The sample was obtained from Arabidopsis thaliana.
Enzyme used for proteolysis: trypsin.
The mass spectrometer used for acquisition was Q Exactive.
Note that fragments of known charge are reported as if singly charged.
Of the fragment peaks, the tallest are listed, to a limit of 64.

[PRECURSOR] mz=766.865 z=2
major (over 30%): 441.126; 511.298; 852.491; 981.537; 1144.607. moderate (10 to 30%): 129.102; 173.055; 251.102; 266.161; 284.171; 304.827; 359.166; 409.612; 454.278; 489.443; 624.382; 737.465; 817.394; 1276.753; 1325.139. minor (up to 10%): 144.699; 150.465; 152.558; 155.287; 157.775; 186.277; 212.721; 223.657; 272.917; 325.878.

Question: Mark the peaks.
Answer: y9 at 981.537, y5 at 511.298, y10 at 1144.607, y8 at 852.491, y2 at 284.171, y7 at 737.465, y6 at 624.382, y2-H2O at 266.161, b2 at 173.055, y4 at 454.278, y1-H2O at 129.102

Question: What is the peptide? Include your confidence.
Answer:
#1 GDTDYEDLLGGLHK: 0.99